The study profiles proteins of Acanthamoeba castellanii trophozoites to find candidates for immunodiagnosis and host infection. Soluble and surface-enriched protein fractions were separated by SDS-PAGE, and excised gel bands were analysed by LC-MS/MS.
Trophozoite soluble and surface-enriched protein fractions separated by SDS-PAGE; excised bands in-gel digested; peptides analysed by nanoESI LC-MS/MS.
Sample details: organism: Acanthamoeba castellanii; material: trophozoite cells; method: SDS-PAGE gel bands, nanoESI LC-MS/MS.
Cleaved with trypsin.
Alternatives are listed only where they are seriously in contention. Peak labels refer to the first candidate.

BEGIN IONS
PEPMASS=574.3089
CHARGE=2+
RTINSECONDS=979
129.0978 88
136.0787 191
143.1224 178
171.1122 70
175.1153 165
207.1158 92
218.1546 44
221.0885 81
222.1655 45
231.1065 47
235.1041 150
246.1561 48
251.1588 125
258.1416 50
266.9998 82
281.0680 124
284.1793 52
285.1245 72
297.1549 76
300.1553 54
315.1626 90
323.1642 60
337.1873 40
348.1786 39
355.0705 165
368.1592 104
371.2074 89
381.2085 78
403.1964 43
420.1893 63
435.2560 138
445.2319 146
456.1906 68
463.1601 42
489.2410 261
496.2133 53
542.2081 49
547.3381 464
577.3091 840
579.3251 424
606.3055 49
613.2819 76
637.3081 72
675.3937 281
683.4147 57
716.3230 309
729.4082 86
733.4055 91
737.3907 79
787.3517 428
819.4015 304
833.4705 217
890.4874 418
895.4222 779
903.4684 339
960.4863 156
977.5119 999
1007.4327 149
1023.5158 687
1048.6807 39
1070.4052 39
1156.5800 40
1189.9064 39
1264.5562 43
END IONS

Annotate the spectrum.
[(547.34, "y4"), (675.39, "y5"), (833.47, "y7"), (890.49, "y8"), (977.51, "y9"), (171.11, "b2"), (258.14, "b3"), (315.16, "b4"), (729.41, "y6-17"), (960.49, "y9-17"), (297.15, "b4-18")]

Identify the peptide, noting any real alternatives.
GISGSAQPFKR
Match probability: 0.98